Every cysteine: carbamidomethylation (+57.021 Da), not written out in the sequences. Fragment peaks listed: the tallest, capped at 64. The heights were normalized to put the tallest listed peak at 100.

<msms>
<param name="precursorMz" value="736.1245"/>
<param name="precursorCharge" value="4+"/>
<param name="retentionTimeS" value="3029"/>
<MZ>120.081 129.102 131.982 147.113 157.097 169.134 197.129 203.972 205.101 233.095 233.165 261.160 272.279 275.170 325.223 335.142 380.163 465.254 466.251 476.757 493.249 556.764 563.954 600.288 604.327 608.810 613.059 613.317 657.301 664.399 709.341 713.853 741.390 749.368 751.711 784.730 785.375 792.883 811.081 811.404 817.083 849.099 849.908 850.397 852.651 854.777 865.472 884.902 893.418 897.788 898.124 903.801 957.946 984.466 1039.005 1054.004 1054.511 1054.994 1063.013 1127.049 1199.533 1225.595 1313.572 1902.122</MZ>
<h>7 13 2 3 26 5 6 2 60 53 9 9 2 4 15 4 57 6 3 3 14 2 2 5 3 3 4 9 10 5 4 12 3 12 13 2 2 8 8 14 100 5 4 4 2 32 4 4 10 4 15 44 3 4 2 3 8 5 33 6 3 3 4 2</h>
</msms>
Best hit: TMFLPVKPLESNSALNSQNEHTEVQK
P(correct): 99%
Mass error: +1.3 ppm
Intensity explained: 80%
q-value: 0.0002
Source protein: Pre-mRNA-splicing factor cwf28 (cwf28, O43031)
Residues: 248-273
Organism: Schizosaccharomyces pombe
Precursor neutral mass: 2940.469 Da
What each peak is: 817.083 [y22+++], 205.101 [a2], 380.163 [b3], 233.095 [b2], 903.801 [y24+++], 1063.013 [y19++], 854.777 [y23+++], 325.223 [internal-PVK], 493.249 [b4], 129.102 [y1-H2O], 751.711 [y20+++], 749.368 [y13++], 713.853 [y12++], 657.301 [y11++], 893.418 [y16++], 261.160 [internal-FL], 233.165 [internal-FL-CO], 792.883 [y14++], 1054.511 [y19-NH3++], 120.081 [Imm-F], 1127.049 [y20++], 465.254 [a4], 197.129 [internal-PV], 169.134 [internal-PV-CO], 600.288 [y10++], 664.399 [internal-PVKPLE], 849.908 [y15++], 884.902 [y16-NH3++], 275.170 [y2], 984.466 [y8], 147.113 [y1], 1054.004 [y19-H2O++], 604.327 [y5], 741.390 [y6], 957.946 [y17++], 556.764 [y9++], 784.730 [y21+++]

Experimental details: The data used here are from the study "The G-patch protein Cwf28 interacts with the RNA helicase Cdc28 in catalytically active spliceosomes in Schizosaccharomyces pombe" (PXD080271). The sample was taken from Schizosaccharomyces pombe. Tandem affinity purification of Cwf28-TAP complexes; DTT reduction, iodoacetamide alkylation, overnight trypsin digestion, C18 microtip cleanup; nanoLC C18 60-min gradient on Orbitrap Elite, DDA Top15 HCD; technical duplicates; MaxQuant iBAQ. Sample details: strain: h- cwf28-TAP::KanMX4; genotype: Cwf28 C-terminally TAP-tagged; material: tandem affinity purification eluate from cells; treatment: bait: Cwf28-TAP; medium: YE + 5S, 32 °C; extract: tandem affinity purification, tryptic digest. The proteins underwent trypsin digestion. Measured on LTQ Orbitrap Elite (HCD).